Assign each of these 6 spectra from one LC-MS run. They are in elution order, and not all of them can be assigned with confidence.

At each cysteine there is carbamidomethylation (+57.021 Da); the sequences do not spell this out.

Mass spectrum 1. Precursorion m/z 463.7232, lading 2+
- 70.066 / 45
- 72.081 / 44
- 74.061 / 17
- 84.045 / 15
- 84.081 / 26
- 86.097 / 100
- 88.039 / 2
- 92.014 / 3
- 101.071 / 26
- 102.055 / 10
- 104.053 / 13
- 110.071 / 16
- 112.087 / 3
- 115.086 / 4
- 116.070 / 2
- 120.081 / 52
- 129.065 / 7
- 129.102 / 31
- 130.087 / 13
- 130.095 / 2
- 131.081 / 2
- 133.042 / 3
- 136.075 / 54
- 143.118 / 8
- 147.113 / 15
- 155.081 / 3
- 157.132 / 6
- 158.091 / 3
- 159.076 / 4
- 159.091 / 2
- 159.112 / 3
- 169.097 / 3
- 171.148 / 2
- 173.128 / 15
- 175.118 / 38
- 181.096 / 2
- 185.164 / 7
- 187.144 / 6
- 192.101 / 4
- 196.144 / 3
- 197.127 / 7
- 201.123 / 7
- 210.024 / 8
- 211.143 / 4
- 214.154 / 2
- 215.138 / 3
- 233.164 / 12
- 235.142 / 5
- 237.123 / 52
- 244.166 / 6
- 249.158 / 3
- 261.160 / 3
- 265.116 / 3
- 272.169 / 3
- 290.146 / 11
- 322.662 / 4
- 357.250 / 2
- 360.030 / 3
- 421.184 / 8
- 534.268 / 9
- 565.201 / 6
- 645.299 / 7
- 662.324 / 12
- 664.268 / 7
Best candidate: unknown

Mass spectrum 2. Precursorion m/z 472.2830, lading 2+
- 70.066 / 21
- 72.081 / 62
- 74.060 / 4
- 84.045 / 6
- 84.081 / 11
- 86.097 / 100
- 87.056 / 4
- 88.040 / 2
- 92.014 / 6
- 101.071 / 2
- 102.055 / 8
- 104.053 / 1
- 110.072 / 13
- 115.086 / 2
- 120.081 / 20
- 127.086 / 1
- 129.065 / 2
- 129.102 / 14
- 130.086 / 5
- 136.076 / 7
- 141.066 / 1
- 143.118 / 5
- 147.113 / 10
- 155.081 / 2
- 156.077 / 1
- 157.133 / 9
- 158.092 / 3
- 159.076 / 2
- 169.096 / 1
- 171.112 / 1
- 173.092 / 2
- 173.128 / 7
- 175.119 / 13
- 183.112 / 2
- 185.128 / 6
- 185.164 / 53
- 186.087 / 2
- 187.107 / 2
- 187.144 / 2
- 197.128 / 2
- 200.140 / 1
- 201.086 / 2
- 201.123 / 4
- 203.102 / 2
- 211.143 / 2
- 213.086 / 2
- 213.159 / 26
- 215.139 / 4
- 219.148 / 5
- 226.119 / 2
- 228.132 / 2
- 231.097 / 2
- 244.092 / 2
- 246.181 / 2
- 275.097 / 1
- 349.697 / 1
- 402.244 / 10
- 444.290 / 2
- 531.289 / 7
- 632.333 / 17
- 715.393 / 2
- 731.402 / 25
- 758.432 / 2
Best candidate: none found

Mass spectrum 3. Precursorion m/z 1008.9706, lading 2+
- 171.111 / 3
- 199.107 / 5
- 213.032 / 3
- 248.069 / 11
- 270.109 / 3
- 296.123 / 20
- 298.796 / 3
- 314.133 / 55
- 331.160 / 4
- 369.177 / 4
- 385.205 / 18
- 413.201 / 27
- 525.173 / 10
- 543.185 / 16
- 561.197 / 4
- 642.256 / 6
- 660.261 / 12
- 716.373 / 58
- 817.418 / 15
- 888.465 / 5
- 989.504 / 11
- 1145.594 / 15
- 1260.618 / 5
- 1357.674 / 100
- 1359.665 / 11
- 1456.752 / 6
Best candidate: no reliable match

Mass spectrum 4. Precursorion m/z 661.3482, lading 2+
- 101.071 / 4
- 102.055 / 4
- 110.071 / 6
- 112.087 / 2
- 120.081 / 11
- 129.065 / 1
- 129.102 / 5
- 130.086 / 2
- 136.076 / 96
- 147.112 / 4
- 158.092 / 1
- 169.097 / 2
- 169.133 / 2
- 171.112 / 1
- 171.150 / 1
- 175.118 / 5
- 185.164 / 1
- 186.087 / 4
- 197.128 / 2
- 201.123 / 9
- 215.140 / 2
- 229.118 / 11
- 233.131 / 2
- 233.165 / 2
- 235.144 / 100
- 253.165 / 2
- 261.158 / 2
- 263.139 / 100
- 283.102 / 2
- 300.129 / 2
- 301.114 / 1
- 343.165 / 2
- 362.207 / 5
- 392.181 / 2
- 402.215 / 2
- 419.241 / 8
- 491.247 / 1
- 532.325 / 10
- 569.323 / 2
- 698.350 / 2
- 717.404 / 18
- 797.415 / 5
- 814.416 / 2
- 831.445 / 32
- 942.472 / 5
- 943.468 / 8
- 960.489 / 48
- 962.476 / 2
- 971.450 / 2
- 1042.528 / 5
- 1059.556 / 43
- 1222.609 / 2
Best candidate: no confident match

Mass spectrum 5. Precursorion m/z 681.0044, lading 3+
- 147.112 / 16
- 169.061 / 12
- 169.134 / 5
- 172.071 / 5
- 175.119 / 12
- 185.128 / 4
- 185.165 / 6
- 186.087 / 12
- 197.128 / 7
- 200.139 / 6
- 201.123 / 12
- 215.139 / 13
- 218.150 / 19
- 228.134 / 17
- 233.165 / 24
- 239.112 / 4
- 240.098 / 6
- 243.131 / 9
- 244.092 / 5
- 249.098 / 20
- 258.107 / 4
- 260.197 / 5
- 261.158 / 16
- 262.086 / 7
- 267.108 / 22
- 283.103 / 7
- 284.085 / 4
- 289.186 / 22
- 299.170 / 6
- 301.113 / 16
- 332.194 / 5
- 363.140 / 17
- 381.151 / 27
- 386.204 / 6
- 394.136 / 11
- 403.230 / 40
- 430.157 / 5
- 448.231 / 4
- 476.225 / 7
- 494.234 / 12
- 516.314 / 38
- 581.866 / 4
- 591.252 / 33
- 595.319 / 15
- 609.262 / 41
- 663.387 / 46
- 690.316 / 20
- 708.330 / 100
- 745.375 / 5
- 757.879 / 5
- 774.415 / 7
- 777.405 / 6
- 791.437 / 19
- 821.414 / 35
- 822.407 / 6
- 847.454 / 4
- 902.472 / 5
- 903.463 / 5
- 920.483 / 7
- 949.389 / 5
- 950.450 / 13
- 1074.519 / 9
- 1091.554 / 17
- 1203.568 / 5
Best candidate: unknown

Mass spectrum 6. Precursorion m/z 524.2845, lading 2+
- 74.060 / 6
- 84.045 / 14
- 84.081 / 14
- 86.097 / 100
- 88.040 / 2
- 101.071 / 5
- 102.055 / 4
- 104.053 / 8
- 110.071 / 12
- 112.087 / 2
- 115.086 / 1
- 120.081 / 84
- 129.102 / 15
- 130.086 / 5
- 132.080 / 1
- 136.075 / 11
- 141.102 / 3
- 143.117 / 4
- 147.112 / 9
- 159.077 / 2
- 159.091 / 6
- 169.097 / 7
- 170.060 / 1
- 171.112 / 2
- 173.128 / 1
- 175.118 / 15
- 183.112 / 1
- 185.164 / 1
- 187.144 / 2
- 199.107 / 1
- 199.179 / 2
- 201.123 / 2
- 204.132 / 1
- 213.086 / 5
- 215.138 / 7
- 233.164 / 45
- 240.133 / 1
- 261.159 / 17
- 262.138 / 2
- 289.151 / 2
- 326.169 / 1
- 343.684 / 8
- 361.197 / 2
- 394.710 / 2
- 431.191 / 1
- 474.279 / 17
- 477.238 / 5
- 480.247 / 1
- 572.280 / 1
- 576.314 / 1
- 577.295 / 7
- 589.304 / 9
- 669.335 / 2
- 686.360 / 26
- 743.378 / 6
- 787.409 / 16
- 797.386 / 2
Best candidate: unassigned

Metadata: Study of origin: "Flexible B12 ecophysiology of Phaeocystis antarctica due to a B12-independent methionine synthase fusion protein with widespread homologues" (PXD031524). The biological material was derived from Phaeocystis antarctica. The study examines how the Antarctic haptophyte Phaeocystis antarctica responds to a matrix of iron and vitamin B12 conditions, testing whether it requires B12. Cultures were analysed by label-free shotgun proteomics with proteogenomics, which detected a B12-independent methionine synthase fusion protein (MetE-fusion). Protein digestion was performed with trypsin. Instrument of acquisition: Q Exactive.